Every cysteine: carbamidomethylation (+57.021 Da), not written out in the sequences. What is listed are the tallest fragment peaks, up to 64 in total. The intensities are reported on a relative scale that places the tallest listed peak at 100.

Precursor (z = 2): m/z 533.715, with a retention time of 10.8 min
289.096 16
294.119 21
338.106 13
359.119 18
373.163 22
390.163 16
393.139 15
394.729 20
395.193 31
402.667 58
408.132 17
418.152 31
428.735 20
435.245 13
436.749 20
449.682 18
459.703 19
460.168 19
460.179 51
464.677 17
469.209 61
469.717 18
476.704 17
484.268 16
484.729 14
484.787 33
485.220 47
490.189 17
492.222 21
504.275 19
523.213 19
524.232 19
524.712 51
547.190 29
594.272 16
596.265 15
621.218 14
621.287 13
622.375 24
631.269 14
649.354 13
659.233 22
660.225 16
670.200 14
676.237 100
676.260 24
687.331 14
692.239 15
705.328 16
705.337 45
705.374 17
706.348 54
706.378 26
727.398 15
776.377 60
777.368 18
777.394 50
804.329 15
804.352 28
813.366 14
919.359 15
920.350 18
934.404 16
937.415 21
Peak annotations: 676.237 (y4); 402.667 (y5 2+); 460.179 (y6 2+); 524.712 (p-H2O 2+); 418.152 (y2); 547.190 (y3); 919.359 (y6); 804.329 (y5); 631.269 (b5-H2O); 484.729 (p-H3PO4 2+)
Best candidate: FDKEEY[Phospho]R
Estimated confidence: near certain, 99%
Next best: none
Modifications: phosphorylation on Y6 | Formula: C44H64N11O18P | Theoretical neutral mass: 1065.4168 Da | Explained intensity: 24% | Backbone bonds with an ion: 5 of 6 | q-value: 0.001

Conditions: The sample was taken from Homo sapiens. Conditions of this sample: strain: HEK293T; material: cell lysate; extract: TiO2 phosphopeptide enrichment. Proteolysis: trypsin.